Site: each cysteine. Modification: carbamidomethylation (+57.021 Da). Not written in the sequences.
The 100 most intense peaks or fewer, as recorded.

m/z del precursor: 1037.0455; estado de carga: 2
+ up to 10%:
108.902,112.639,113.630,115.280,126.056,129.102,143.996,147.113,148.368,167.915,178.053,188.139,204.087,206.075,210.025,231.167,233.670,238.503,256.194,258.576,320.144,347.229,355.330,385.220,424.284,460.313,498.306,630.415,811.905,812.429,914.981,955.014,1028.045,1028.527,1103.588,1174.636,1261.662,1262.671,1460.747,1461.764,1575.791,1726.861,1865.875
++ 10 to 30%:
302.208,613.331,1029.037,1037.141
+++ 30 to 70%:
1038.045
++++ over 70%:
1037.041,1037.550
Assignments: 147.113: y1, 347.229: y3, 460.313: y4, 630.415: y6, 1103.588: y10, 1174.636: y11, 1261.662: y12, 1460.747: y14, 1575.791: y15, 385.220: b4, 498.306: b5, 613.331: b6, 812.429: b8, 1726.861: b17, 129.102: y1-H2O, 1028.045: precursor-H2O 2+, 1028.527: precursor-NH3 2+, 1037.041: precursor 2+, 1029.037: precursor-NH3 2+ isotope, 1037.550: precursor 2+ isotope, 1038.045: precursor 2+ 2nd isotope, 1262.671: y12 isotope
First choice: KNAALDAQSAEDQTGLLTVK
Confidence in the match: 0.99
Precursor mass error: +0.7 ppm
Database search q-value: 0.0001
Organism: Homo sapiens
Precursor neutral mass: 2072.076 Da
Order not fixed by the main ion series: K1-A4, A7-Q8, E11-T14, G15-L16, T18-V19

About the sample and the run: Sample species: Homo sapiens. Experimental condition: strain: NB4; material: cells; extract: neutravidin pulldown of biotinylated proteins; method: BioID, label-free DDA, Q Exactive HF-X. Digestion was done with trypsin. The technique used to fragment the peptides was HCD.